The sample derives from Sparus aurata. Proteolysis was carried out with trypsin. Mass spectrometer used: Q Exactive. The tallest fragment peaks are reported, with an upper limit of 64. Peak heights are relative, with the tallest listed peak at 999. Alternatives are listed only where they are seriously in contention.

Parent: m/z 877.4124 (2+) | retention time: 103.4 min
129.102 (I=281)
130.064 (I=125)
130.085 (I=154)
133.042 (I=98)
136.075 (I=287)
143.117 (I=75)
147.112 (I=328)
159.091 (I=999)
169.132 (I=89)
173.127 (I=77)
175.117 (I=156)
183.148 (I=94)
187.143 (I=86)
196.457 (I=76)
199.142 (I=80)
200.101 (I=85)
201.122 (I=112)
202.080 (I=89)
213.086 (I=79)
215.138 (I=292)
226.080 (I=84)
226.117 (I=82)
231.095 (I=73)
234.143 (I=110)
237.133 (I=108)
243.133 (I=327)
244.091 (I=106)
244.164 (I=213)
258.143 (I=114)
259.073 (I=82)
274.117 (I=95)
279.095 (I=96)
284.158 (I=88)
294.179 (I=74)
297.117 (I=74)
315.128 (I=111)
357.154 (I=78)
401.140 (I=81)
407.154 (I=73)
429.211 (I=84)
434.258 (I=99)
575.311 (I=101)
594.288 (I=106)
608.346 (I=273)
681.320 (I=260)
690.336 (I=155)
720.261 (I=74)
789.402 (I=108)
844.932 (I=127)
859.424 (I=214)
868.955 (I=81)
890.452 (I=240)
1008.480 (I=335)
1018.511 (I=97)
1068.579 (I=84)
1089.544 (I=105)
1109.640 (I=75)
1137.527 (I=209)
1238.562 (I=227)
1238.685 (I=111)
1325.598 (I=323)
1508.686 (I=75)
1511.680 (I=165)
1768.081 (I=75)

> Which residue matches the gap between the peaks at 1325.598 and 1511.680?
A gap of 186.082 fits tryptophan (W), residue mass 186.079.

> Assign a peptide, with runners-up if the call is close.
1. IEWSTEMPVSC(cam)SLSK (prob. 99%)

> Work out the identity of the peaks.
y1-H2O 129.102, y1-NH3 130.085, C(cam) immonium 133.042, y1 147.112, W immonium 159.091, internal-SL-CO 173.127, internal-SL 201.122, internal-TE-H2O 213.086, a2 215.138, internal-TE 231.095, y2 234.143, b2 243.133, internal-WS 274.117, internal-PVS 284.158, b3 429.211, y4 434.258, y5 594.288, y6 681.320, y8-H2O 859.424, y9 1008.480, y10 1137.527, y11 1238.562, y12 1325.598, y13 1511.680
Probable second peptide in the scan: QMYDQAQTVDTDALR (2+), giving y1 175.117, y5 575.311, y6 690.336, y7 789.402, y8 890.452, y9 1018.511, y10 1089.544